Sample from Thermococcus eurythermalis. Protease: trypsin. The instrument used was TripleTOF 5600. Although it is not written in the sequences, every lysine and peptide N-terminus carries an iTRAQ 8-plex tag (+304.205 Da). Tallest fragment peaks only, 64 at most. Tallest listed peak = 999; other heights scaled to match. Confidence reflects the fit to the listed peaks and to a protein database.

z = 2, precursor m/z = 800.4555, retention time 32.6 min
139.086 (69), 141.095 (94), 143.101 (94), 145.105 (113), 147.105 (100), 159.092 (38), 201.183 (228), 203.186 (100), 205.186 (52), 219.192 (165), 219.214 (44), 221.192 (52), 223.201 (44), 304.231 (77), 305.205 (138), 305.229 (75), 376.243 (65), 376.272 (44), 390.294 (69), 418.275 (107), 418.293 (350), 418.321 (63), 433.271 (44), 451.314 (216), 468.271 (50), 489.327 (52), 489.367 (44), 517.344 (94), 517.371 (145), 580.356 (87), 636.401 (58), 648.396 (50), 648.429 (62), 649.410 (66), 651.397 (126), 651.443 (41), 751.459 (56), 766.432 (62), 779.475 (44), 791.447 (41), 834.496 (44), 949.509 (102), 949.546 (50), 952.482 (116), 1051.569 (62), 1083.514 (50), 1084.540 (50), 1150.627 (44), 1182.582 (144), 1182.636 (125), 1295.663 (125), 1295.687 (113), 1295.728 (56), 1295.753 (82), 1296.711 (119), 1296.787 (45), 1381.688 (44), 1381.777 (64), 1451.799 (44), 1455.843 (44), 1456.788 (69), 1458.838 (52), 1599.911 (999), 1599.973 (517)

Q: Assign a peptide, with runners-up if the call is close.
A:
#1 IVMWDAEK: 99%

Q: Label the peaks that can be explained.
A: 159.092 = imm W | 390.294 = a1 | 418.293 = b1 | 451.314 = y1 | 489.367 = a2 | 517.371 = b2 | 580.356 = y2 | 648.396 = b3 | 651.397 = y3 | 766.432 = y4 | 791.447 = prec-H2O++ | 834.496 = b4 | 949.509 = b5 | 952.482 = y5 | 1083.514 = y6 | 1182.636 = y7 | 1599.911 = prec

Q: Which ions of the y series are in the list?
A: y1, y2, y3, y4, y5, y6 and y7.

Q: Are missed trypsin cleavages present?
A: None present.